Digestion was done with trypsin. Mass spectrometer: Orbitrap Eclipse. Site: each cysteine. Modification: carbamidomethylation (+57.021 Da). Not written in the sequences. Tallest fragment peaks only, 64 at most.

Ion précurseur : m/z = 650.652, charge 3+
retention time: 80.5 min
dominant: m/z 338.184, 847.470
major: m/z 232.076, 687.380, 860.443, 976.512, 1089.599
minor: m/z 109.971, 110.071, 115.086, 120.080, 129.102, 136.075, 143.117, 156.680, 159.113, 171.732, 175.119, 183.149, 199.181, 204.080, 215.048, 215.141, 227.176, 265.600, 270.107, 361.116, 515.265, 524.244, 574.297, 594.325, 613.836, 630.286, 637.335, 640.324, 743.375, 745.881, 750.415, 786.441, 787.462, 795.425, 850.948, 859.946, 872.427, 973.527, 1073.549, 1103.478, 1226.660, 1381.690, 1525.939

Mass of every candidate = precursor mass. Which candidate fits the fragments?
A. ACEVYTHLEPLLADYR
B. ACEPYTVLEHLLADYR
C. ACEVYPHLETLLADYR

Which one? A, ACEVYTHLEPLLADYR. The b and y ions that match come to 16 for A, 9 for B and 10 for C.

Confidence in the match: confident
Peaks accounted for: 338.184 -> y2; 847.470 -> y7; 976.512 -> y8; 1089.599 -> y9; 232.076 -> b2; 860.443 -> y14²⁺ iso1; 136.075 -> imm(Y); 859.946 -> y14²⁺; 175.119 -> y1; 204.080 -> a2; 795.425 -> y13²⁺; 199.181 -> internal-LL-CO; 110.071 -> imm(H); 361.116 -> b3; 637.335 -> y5; 1103.478 -> b9; 613.836 -> y10²⁺; 524.244 -> y4; 850.948 -> y14-H2O²⁺; 1226.660 -> y10; 750.415 -> y6; 227.176 -> internal-LL; 745.881 -> y12²⁺; 515.265 -> internal-YTHL